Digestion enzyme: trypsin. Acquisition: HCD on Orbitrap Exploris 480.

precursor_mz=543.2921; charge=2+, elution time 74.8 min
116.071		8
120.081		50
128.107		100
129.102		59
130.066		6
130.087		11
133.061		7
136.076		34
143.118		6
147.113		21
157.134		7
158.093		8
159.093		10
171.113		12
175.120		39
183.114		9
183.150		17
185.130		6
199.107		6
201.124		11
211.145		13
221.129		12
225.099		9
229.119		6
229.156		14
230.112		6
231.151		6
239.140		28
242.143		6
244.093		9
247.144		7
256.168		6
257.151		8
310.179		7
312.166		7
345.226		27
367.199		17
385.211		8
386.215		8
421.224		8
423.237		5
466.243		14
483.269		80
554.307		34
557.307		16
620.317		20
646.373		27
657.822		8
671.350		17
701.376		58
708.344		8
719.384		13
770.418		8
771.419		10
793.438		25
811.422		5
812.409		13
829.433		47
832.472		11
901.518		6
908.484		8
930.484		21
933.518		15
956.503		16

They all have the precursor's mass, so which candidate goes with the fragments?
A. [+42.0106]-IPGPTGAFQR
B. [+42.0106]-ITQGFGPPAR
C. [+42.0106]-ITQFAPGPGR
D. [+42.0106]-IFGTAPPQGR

C. Number of matched b and y ions: 3 for A, 6 for B, 9 for C and 3 for D.

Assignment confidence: 0.85
Interpreted peaks: a1 at 128.107, y5 at 483.269, y7 at 701.376, Imm-F at 120.081, y8 at 829.433, y1 at 175.120, y6 at 554.307, b2-H2O at 239.140, y9 at 930.484, b3-H2O at 367.199, y5-NH3 at 466.243, a2 at 229.156, y8-NH3 at 812.409, y4 at 386.215, y1-NH3 at 158.093, b2 at 257.151, b3 at 385.211, y3-NH3 at 312.166